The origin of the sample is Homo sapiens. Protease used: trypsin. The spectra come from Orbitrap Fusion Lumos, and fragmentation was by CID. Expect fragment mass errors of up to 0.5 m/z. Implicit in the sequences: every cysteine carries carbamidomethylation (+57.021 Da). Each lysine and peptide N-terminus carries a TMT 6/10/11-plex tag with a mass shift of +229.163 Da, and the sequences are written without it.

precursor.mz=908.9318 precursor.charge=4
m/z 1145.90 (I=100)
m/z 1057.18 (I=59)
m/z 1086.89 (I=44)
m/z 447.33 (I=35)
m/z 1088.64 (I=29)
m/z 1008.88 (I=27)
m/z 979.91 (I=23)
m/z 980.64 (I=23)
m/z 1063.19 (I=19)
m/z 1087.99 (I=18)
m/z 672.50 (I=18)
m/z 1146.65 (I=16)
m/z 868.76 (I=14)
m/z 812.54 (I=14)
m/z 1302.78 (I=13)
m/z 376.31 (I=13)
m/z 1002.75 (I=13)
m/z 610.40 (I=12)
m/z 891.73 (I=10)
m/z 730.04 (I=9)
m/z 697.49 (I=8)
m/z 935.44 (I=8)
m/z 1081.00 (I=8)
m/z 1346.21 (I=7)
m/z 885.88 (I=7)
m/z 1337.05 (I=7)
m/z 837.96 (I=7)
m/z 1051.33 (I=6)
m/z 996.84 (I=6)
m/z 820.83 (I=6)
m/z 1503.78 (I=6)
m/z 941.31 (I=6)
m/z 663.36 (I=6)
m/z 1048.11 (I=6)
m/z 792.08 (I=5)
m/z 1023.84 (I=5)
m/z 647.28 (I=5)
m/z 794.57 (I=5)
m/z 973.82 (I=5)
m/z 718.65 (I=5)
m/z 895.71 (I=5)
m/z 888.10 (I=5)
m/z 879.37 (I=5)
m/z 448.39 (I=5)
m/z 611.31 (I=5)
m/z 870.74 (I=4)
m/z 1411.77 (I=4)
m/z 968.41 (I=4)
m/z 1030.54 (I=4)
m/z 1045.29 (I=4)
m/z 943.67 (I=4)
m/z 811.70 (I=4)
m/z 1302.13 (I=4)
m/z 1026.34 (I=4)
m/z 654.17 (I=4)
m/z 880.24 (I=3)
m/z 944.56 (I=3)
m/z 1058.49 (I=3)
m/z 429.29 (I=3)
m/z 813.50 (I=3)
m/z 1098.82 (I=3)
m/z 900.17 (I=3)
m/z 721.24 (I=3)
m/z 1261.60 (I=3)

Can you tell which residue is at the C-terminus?
K, lysine.

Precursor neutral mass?
3631.698 Da; that is (m/z − 1.00728) times 4.

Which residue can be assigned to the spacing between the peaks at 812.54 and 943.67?
That is a gap of 131.13, so it matches methionine (M) (residue mass 131.04).

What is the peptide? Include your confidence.
AAFFVTLDETEEGYRSEDPDTSMDSYAK
Conf.: very high, 99%

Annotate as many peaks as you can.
{"y1": 376.31, "y2": 447.33, "y3": 610.40, "y4": 697.49, "y5": 812.54, "y6": 943.67, "y7": 1030.54, "y10++": 672.50, "y11++": 730.04, "y13++": 837.96, "b15++": 979.91, "b18++": 1145.90, "b21++": 1302.13, "y2 iso1": 448.39, "y3 iso1": 611.31, "y5 iso1": 813.50}

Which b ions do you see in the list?
b15, b18 and b21.